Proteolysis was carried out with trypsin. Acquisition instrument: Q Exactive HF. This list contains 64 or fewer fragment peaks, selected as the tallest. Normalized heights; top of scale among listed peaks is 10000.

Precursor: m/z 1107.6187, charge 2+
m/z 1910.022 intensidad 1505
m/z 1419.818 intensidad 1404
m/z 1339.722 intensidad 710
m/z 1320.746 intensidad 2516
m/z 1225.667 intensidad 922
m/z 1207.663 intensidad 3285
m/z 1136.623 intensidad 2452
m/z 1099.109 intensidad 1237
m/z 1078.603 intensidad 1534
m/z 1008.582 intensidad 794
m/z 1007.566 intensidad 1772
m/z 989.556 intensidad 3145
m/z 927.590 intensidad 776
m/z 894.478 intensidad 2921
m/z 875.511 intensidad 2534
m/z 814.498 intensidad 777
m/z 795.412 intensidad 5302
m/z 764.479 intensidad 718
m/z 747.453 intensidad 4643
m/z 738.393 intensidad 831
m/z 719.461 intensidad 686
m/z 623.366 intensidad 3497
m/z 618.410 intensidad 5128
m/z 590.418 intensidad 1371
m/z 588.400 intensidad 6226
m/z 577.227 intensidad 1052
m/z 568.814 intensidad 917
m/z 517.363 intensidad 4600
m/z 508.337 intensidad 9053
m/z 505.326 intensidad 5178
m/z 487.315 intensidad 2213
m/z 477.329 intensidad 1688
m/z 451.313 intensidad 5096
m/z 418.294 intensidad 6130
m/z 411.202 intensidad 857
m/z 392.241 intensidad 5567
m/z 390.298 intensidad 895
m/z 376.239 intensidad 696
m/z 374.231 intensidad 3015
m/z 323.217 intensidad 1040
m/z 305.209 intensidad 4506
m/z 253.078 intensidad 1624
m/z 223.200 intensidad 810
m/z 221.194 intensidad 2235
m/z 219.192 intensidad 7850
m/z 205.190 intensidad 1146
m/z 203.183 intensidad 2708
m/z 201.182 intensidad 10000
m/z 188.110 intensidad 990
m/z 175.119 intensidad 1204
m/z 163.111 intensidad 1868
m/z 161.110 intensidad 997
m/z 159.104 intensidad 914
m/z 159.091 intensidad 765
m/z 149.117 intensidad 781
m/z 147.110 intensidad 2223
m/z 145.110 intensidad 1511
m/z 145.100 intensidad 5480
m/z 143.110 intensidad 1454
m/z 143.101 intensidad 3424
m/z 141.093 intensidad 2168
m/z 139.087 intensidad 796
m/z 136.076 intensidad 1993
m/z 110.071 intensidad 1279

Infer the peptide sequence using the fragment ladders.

With a charge of 2+, the precursor at m/z 1107.6187 amounts to 2213.223 Da as a neutral molecule.

Series: y; read from: C-terminus; start: water plus a proton (19.018):
y1 451.313: +432.295 = K(+304.21)
y2 508.337: +57.024 = G
y3 623.366: +115.029 = D
y4 738.393: +115.027 = D
y5 795.412: +57.019 = G
y6 894.478: +99.066 = V
y7 1007.566: +113.088 = L/I
y8 1078.603: +71.037 = A
y9 1225.667: +147.064 = F
y10 1339.722: +114.055 = N
Gap between the last y ion and the whole peptide (MH+): 874.51 = residues not identified by this step

b ions, from the N-terminus, starting at a proton (1.007):
b1 392.241: +391.234 = S with the terminal +304.21
b2 505.326: +113.085 = L/I
b3 618.410: +113.084 = L/I
b4 747.453: +129.043 = E
b5 875.511: +128.058 = Q
b6 989.556: +114.045 = N
b7 1136.623: +147.067 = F
b8 1207.663: +71.040 = A
b9 1320.746: +113.083 = L/I
b10 1419.818: +99.072 = V

The peptide assignment is [iTRAQ8plex]-SLLEQNFALVGDDGK[iTRAQ8plex], for which the calculated mass is 2213.215 Da. The mass differences alone cannot distinguish L from I.

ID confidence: 0.99
Explained peaks:
392.241 → b1
451.313 → y1
477.329 → a2
487.315 → b2-H2O
505.326 → b2
508.337 → y2
590.418 → a3
618.410 → b3
623.366 → y3
719.461 → a4
738.393 → y4
747.453 → b4
795.412 → y5
875.511 → b5
894.478 → y6
989.556 → b6
1007.566 → y7
1078.603 → y8
1099.109 → precursor-NH3^2
1136.623 → b7
1207.663 → b8
1225.667 → y9
1320.746 → b9
1339.722 → y10
1419.818 → b10